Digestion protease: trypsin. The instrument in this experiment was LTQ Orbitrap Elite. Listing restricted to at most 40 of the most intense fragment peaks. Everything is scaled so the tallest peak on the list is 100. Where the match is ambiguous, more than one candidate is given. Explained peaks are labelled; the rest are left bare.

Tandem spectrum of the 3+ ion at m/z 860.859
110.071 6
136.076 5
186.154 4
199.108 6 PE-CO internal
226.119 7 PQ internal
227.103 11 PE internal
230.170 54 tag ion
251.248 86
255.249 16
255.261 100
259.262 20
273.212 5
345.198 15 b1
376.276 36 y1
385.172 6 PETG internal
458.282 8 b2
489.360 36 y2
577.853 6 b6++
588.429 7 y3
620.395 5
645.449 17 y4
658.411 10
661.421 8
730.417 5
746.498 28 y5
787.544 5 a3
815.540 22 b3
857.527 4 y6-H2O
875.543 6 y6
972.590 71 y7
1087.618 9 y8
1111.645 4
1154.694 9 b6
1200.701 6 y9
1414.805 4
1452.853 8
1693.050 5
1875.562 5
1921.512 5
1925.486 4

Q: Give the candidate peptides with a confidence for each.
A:
1. (+229.16)-DIK(+229.16)PQNLLLDPETGVLK(+229.16) (near certain, 99%)